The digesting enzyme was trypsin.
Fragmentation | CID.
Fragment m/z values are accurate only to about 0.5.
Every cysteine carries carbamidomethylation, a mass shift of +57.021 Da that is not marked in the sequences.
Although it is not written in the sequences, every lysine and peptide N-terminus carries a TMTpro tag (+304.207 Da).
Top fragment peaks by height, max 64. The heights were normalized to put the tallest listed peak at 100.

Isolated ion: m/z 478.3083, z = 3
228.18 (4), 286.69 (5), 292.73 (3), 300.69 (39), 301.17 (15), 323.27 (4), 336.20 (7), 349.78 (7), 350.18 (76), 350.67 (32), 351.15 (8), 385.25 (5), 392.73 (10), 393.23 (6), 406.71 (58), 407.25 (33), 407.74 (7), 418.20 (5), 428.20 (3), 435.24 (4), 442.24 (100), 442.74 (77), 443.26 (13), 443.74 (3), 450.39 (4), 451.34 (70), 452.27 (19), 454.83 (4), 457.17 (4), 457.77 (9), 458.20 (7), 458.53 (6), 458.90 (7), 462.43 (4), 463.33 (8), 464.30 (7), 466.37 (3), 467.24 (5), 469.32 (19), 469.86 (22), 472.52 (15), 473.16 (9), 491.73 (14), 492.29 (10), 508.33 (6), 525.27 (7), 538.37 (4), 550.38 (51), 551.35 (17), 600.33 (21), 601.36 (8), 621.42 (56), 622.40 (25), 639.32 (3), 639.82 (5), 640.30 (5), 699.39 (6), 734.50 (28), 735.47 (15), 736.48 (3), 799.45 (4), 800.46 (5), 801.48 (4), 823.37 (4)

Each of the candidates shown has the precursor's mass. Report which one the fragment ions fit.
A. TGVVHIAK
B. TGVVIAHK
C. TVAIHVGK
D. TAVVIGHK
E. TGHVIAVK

E

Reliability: very high
Assignments:
mz,ion
300.69,b_3++
350.18,b_4++
406.71,b_5++
435.24,a_2
442.24,b_6++
451.34,y_1
452.27,y_1 M+1
463.33,b_2
472.52,prec-H2O+++
491.73,b_7++
550.38,y_2
551.35,y_2 M+1
600.33,b_3
601.36,b_3 M+1
621.42,y_3
622.40,y_3 M+1
699.39,b_4
734.50,y_4
735.47,y_4 M+1